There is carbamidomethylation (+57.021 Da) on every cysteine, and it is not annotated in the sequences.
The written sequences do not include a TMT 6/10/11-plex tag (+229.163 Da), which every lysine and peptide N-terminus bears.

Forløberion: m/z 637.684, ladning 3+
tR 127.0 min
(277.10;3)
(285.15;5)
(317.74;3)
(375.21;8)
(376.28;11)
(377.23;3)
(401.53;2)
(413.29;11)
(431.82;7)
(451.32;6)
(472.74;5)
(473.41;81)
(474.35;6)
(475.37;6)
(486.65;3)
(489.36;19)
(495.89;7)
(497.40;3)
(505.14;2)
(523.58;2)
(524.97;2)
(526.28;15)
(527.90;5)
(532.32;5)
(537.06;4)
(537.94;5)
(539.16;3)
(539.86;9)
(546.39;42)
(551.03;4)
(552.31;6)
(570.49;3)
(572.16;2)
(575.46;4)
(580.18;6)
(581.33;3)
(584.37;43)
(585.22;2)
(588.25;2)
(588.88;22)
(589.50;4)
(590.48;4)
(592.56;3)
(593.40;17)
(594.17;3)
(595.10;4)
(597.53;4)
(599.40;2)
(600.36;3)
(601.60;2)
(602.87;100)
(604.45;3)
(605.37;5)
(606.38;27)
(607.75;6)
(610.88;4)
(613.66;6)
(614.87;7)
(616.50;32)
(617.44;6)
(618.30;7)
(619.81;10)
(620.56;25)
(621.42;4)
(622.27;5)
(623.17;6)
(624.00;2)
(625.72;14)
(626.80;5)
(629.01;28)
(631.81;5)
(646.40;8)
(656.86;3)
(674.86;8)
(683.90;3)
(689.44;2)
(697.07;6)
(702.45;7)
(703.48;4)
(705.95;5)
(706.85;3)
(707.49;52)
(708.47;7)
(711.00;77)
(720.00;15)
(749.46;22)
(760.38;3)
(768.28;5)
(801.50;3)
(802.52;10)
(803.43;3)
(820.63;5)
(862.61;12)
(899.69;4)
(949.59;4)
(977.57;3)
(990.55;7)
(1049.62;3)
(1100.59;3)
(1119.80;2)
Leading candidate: N[Ammonia-loss]GIHDLDNISFPK (more likely than not, 70%)
Fragment assignments:
376.28  y(1)
473.41  y(2)
620.56  y(3)
707.49  y(4)
820.63  y(5)
1049.62  y(7)
497.40  b(3)
749.46  b(5)
375.21  b(5)²⁺
862.61  b(6)
431.82  b(6)²⁺
977.57  b(7)
489.36  b(7)²⁺
546.39  b(8)²⁺
602.87  b(9)²⁺
646.40  b(10)²⁺
720.00  b(11)²⁺
689.44  y(4)-H2O
802.52  y(5)-H2O
616.50  b(4)-H2O
711.00  b(11)-H2O²⁺
606.38  a(4)
377.23  y(1) isotope
474.35  y(2) isotope
621.42  y(3) isotope
708.47  y(4) isotope
803.43  y(5)-H2O isotope

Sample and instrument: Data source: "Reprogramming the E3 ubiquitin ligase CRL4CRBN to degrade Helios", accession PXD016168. The sample was taken from Homo sapiens. Cleaved with trypsin. Acquired on Orbitrap Fusion Lumos with CID. Fragments were measured at unit resolution, so match them within 0.5 m/z.